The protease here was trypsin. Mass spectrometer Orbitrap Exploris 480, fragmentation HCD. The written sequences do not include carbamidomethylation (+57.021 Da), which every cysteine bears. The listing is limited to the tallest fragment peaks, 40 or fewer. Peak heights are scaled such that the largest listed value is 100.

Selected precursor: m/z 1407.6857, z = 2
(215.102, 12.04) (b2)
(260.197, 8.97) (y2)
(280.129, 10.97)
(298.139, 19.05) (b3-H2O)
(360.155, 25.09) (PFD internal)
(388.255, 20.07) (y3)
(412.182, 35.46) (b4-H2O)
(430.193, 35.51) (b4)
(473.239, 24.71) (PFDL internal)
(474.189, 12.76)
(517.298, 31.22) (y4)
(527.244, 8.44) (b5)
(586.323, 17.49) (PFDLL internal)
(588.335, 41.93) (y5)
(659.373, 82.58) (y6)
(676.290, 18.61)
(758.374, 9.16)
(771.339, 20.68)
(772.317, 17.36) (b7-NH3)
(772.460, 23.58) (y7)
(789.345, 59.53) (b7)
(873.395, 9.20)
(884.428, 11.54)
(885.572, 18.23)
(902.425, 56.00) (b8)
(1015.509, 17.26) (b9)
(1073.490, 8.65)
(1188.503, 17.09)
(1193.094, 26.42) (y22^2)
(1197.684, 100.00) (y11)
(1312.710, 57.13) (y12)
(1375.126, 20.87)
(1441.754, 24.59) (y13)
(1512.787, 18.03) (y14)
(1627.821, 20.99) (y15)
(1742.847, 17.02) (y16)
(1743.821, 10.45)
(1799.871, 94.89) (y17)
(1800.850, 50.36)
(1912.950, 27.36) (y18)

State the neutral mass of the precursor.
2813.357 Da, which is the difference m/z − 1.00728 multiplied by 2.

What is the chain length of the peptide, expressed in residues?
It contains 26 residues.

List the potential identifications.
[Acetyl]-ATTNPFDLLGDDAEDPSQLIAAEQLK [0.99]

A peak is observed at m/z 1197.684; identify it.
mz=1197.684; ion=y11; description=the last 11 residues (PSQLIAAEQLK), charge 1+

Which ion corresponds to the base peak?
The ion y11 gives the peak at m/z 1197.684; it corresponds to the last 11 residues (PSQLIAAEQLK), charge 1+.

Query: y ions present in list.
y2, y3, y4, y5, y6, y7, y11, y12, y13, y14, y15, y16, y17, y18 and y22.

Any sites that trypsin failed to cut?
No missed sites.